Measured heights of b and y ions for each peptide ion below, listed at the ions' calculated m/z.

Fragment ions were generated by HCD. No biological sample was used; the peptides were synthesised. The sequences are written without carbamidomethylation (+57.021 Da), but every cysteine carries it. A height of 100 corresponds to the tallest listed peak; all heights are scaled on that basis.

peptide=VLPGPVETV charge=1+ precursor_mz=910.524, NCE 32
213.160 [2] b2
348.177 [2] y3
544.298 [15] y5
601.319 [4] y6
698.372 [100] y7
811.456 [4] y8

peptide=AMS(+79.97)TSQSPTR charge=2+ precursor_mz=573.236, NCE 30
175.119 [13] y1
203.085 [35] b2
276.167 [6] y2
294.659 [3] y5++
370.083 [19] b3
373.219 [51] y3
460.251 [79] y4
537.718 [7] y9++
588.310 [56] y5
675.342 [100] y6
776.390 [52] y7
943.388 [77] y8

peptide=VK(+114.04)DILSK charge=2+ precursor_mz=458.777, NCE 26
147.113 [40] y1
234.145 [67] y2
342.214 [17] b2
347.229 [25] y3
409.243 [28] y6++
457.241 [20] b3
460.313 [20] y4
570.325 [18] b4
575.340 [100] y5
683.409 [33] b5
770.441 [18] b6
817.478 [69] y6

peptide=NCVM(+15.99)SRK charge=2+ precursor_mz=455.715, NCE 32
147.113 [14] y1
275.081 [75] b2
318.679 [13] y5++
374.149 [19] b3
390.246 [30] y3
398.694 [49] y6++
537.281 [64] y4
636.350 [100] y5
796.380 [19] y6